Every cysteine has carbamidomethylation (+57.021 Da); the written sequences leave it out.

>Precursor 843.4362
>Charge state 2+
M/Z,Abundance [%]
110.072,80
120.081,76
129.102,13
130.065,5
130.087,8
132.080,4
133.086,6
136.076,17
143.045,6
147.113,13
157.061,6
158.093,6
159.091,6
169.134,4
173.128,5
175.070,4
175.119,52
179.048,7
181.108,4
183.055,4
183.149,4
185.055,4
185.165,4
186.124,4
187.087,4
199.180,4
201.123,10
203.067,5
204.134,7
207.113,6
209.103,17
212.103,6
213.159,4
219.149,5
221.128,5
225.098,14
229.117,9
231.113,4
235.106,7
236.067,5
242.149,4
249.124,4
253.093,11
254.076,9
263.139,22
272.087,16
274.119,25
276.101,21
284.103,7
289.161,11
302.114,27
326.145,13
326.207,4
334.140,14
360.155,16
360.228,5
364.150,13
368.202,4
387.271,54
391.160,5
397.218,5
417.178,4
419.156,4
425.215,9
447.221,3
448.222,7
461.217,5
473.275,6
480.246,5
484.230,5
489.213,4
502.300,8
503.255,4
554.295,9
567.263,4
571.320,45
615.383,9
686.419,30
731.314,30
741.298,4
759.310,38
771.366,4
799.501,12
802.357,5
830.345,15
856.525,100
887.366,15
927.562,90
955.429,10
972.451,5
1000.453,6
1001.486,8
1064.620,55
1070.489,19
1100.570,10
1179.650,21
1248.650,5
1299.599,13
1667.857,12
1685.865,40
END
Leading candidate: [Gln->pyro-Glu]-QFTFDHAGLALDLVR [0.99]
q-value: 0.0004
Observed mass: 1684.858 Da
Interpreted peaks:
856.525 → y8
927.562 → y9
110.072 → imm H
120.081 → imm F
1064.620 → y10
387.271 → y3
175.119 → y1
1685.865 → parent
759.310 → b6
731.314 → a6
686.419 → y6
1179.650 → y11
209.103 → int(HA)
360.155 → b3
887.366 → b8
830.345 → b7
225.098 → int(DH-CO)
1299.599 → b12
364.150 → int(TFD)
799.501 → y7
253.093 → int(DH)
201.123 → int(LD-CO)
229.117 → int(LD)
615.383 → y5
502.300 → y4
1000.453 → b9
158.093 → y1-NH3
221.128 → int(FT-CO)
972.451 → a9
741.298 → b6-H2O
249.124 → int(FT)
181.108 → int(HA-CO)
489.213 → b4-H2O
213.159 → int(LV)
185.165 → int(LV-CO)
231.113 → a2
242.149 → int(AGL)

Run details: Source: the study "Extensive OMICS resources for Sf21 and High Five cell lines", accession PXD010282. Species listed for the study: Spodoptera frugiperda and Trichoplusia ni. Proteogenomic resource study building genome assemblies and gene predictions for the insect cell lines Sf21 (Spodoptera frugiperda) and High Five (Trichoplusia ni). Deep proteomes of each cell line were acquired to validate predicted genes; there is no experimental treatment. Sample details: strain: Sf21; material: cells; extract: tryptic peptides, high pH reversed-phase prefractionated; method: MaxQuant Andromeda peak list, HCD FTMS. Enzyme: trypsin. The peak lists were processed by MaxQuant, which moves fragments of known charge to their 1+ m/z.